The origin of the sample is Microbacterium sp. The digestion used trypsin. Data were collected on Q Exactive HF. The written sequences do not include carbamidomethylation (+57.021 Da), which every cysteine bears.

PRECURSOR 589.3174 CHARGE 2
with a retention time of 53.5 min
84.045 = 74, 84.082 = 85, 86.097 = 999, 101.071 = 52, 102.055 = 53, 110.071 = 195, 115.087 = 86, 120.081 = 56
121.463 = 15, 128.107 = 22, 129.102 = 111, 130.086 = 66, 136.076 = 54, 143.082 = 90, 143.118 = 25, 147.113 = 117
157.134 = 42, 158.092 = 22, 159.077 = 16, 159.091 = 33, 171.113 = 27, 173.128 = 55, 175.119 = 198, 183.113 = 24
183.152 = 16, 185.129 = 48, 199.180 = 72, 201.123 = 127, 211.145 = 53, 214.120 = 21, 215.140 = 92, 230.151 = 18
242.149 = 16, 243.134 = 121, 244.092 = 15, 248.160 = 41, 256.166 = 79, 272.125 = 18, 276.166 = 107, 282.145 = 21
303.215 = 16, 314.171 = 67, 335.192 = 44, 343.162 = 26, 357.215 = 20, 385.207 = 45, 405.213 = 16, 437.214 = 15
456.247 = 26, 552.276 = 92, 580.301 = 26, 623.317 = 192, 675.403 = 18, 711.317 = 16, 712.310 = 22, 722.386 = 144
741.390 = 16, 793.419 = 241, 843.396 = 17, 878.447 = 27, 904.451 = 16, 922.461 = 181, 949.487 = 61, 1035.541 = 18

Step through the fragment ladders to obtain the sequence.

The neutral mass of the precursor (m/z 589.3174, 2+) is 1176.620 Da.

y-ion series, C-terminus onward, starting at 19.018 (water plus a proton):
y1 175.119: +156.101 = R
y2 276.166: +101.047 = T
y3 405.213: +129.047 = a mass that would fit E
y4 552.276: +147.063 = F
y5 623.317: +71.041 = A
y6 722.386: +99.069 = V
y7 793.419: +71.033 = A
y8 922.461: +129.042 = E
y9 1035.541: +113.080 = L/I
Final y -> MH+: 142.09 = a mass that would fit A + A

b ions: N-terminus first, starting mass one proton (1.007):
b2 143.082: +142.075 = a mass that would fit A + A
b3 256.166: +113.084 = L/I
b4 385.207: +129.041 = E
b5 456.247: +71.040 = A

Combined: [142.075 Da]LEAVAF[129.047 Da]TR. These steps give only the mass of each gap. Any L could be I.

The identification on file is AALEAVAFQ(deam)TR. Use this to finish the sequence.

142.075 Da is AA, whose residues add up to 142.074.
129.047 Da is Q(deam), whose residues add up to 129.043.
The whole peptide comes to 1176.614 Da, against 1176.620 measured.

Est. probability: 0.99
Peak identities:
imm. E-18	84.05
imm. L/I	86.10
imm. E	102.06
a2	115.09
imm. F	120.08
b2	143.08
int AV-28	143.12
int AL-28	157.13
y1-17	158.09
int AV	171.11
y1	175.12
int AL	185.13
int LE-28	215.14
int AVA	242.15
int LE	243.13
b3	256.17
y2	276.17
int ALE	314.17
a4	357.22
b4	385.21
y3	405.21
b5	456.25
y4	552.28
precursor-18^2+	580.30
y5	623.32
y6	722.39
y7	793.42
y8-18	904.45
y8	922.46
y9	1035.54